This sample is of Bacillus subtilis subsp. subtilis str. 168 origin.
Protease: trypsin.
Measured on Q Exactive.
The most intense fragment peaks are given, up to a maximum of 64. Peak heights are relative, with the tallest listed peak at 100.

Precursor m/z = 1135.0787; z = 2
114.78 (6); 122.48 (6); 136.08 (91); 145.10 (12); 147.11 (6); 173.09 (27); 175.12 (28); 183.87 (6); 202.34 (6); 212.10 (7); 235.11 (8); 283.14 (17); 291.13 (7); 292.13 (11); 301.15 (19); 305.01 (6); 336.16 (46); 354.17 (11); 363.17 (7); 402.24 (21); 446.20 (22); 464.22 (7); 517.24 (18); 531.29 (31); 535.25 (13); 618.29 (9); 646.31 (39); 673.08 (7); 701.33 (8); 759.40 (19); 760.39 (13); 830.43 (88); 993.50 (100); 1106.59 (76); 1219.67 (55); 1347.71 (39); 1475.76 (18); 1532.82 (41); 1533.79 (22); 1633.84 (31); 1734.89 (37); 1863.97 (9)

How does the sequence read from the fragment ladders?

Precursor neutral mass is 2268.143 Da (m/z 1135.0787, charge state 2+).

y ions read from the C-terminal end; the starting point is water plus a proton (19.018):
y1 175.12: +156.10 = R
y3 402.24: +227.12 = possibly A + R, or L/I + N, or Q + V
y4 531.29: +129.05 = E
y5 646.31: +115.02 = D
y6 759.40: +113.09 = L/I
y7 830.43: +71.03 = A
y8 993.50: +163.07 = Y
y9 1106.59: +113.09 = L/I
y10 1219.67: +113.08 = L/I
y11 1347.71: +128.04 = Q
y12 1475.76: +128.05 = Q
y14 1633.84: +158.08 = possibly A + S, or G + T
y15 1734.89: +101.05 = T
What is left from the last y ion to MH+: 534.26 = a gap of unknown composition

b-ion ladder, read starting at the N-terminus, from a single proton (1.007):
b2 173.09: +172.08 = possibly A + T
b3 336.16: +163.07 = Y
b(n) 464.22: +128.06 = possibly Q, or A + G
b(n) 535.25: +71.03 = A

Result: [gap 172.08]Y[gap 128.06]AT[gap 158.08]QQLLYALDE[gap 227.12]R, incomplete where a mass is shown. Each L may be isoleucine.

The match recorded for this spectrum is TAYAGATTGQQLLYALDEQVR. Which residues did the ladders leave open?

172.08 = TA (calculated 172.085)
128.06 = AG (calculated 128.059)
158.08 = TG (calculated 158.069)
227.12 = QV (calculated 227.127)
Total: 2268.139 Da calculated, 2268.143 Da from the precursor.

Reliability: 99%
What each peak is:
- 136.08: immonium Y
- 145.10: a2
- 173.09: b2
- 175.12: y1
- 235.11: internal AY
- 292.13: internal YAG
- 301.15: internal AGAT
- 336.16: b3
- 363.17: internal AYAG
- 402.24: y3
- 446.20: b5-H2O
- 464.22: b5
- 517.24: b6-H2O
- 531.29: y4
- 535.25: b6
- 618.29: b7-H2O
- 646.31: y5
- 759.40: y6
- 830.43: y7
- 993.50: y8
- 1106.59: y9
- 1219.67: y10
- 1347.71: y11
- 1475.76: y12
- 1532.82: y13
- 1633.84: y14
- 1734.89: y15